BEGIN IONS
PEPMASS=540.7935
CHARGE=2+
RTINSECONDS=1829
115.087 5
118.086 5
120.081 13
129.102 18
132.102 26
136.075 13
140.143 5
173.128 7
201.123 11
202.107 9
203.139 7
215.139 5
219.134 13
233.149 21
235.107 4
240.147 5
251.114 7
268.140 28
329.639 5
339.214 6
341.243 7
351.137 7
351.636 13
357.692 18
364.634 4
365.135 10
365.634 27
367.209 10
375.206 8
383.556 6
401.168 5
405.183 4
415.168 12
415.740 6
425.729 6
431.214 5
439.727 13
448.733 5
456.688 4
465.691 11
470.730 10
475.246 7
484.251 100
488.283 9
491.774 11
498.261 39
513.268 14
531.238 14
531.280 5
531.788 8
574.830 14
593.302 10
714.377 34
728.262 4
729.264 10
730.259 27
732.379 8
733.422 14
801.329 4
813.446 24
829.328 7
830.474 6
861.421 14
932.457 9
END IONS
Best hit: [-17.0265]-QRVPEREAL
Reliability: 99%
PTMs: cyclisation to pyroglutamate on the N-terminus
Theoretical neutral mass: 1079.5724 Da
Mass error: +0.1 ppm
Bonds covered: 6 of 8
From protein: Medium-chain acyl-CoA ligase ACSF2, mitochondrial (ACSF2, Q96CM8)
Protein's organism: Homo sapiens
Observed mass: 1079.572 Da
Assigned peaks: 132.102 is y1, 203.139 is y2, 488.283 is y4, 714.377 is y6, 357.692 is y6^2, 813.446 is y7, 268.140 is b2, 367.209 is b3, 593.302 is b5, 375.206 is b6^2, 439.727 is b7^2, 475.246 is b8^2, 251.114 is b2-NH3, 732.379 is b6-NH3, 861.421 is b7-NH3, 431.214 is b7-NH3^2, 932.457 is b8-NH3, 240.147 is a2, 339.214 is a3, 531.788 is precursor-H2O^2

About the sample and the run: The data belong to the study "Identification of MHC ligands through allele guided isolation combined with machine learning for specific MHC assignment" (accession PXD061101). The sample derives from Homo sapiens. Experimental condition: strain: LP-1; material: cell line MHC class I immunopeptides; extract: 20% acetonitrile C18 elution. Protease: none. Fragmentation by HCD; spectra measured on Q Exactive.